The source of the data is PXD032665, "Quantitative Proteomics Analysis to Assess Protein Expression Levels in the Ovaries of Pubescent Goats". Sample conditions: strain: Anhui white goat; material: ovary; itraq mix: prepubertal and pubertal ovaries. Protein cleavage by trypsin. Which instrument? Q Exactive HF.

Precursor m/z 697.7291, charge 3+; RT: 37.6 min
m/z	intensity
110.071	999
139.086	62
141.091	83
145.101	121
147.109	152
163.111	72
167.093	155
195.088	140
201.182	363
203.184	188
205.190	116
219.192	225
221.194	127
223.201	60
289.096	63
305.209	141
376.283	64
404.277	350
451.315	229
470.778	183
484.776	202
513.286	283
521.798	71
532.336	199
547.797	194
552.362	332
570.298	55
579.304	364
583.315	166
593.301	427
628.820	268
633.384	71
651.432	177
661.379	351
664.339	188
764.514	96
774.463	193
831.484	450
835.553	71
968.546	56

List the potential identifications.
(itraq8)-VQELGHGC(cam)AALVTK(itraq8), probability 99%

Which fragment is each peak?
{"immonium H": 110.071, "internal GH-CO": 167.093, "internal GH": 195.088, "internal GC(cam)A": 289.096, "a1": 376.283, "b1": 404.277, "y1": 451.315, "b6++": 484.776, "b7++": 513.286, "b2": 532.336, "y2": 552.362, "b8++": 593.301, "b9++": 628.820, "a3": 633.384, "y3": 651.432, "b3": 661.379, "b10++": 664.339, "y4": 764.514, "b4": 774.463, "b5": 831.484, "y5": 835.553, "b6": 968.546}